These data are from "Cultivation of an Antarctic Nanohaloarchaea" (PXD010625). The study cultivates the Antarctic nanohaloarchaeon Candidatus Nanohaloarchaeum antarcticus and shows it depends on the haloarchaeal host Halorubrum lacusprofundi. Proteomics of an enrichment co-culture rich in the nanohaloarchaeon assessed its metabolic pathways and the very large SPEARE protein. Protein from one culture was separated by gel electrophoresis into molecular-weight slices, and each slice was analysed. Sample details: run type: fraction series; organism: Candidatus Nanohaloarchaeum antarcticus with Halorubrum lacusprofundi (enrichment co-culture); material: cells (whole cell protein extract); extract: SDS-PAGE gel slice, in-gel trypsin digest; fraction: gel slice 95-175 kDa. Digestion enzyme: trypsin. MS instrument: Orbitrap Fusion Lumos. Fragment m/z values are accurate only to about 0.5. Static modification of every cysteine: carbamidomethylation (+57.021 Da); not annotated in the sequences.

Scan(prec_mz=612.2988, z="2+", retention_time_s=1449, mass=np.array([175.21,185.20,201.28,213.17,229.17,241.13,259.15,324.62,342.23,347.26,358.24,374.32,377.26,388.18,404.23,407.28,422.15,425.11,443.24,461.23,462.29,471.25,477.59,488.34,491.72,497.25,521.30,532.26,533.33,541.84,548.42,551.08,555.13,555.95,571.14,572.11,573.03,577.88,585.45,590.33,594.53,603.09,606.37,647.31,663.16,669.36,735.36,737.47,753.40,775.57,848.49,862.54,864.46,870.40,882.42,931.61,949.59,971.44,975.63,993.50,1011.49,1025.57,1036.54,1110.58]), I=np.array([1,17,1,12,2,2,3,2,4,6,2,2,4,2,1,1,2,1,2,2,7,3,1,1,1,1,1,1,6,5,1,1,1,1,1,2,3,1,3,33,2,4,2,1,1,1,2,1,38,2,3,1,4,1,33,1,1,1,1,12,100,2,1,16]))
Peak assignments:
y9: 1011.49
y7: 753.40
y8: 882.42
y6: 590.33
a2: 185.20
y10: 1110.58
y9-H2O: 993.50
b2: 213.17
y4: 462.29
y3: 347.26
y5: 533.33
b3: 342.23
y7 2+: 377.26
y8-H2O: 864.46
b4: 471.25
y2-NH3: 229.17
y7-H2O: 735.36
a4: 443.24
First choice: IVEEYGADTAR [very high, 99%]
Formula: C52H82N14O20
Share of listed intensity explained: 80%
Cleavages seen: 8 of 10
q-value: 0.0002
Neutral mass: 1222.583 Da
Order taken from the database: T9-R11